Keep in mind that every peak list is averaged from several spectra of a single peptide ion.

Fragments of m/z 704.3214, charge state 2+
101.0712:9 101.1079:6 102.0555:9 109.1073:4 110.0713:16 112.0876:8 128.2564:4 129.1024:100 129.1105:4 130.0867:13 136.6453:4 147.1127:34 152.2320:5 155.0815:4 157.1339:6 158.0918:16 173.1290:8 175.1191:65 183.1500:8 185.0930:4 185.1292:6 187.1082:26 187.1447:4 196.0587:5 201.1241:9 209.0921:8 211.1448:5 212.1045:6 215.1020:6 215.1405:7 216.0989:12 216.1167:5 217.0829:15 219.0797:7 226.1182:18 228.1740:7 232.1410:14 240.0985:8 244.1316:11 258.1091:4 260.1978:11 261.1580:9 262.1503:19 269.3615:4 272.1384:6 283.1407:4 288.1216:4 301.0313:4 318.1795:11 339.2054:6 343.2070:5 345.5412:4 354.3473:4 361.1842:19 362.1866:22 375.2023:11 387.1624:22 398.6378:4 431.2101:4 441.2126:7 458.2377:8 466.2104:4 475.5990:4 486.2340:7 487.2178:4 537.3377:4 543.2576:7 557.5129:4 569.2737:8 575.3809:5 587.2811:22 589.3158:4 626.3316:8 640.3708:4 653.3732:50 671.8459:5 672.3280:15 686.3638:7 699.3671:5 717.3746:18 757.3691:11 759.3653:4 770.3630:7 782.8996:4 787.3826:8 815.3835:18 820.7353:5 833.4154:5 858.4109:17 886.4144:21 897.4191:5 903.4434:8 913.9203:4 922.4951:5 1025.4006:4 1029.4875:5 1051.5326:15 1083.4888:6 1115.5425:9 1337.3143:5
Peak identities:
147.11 → y1
261.16 → y2
318.18 → y3
375.20 → y4
272.14 → b2
387.16 → b3
486.23 → b4
587.28 → b5
815.38 → b7
886.41 → b8
129.10 → y1-H2O
130.09 → y1-NH3
244.13 → y2-NH3
757.37 → y8-CH4SO
569.27 → b5-H2O
1083.49 → b11-CH4SO
458.24 → a4
787.38 → a7
858.41 → a8
672.33 → p-CH4SO(2+)
101.11 → Imm-K
112.09 → Imm-R-NH3
Best match: RDDVTPMAM[+15.9949]GGNK
Confidence: 99%
Mods: oxidation on M9 | Intensity explained: 35% | Cleavages seen: 10 of 12 | Species: Escherichia coli | Stretches of unproven order: R1-D2, P6-M7

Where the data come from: The sample is from Escherichia coli. The data were collected using HCD fragmentation.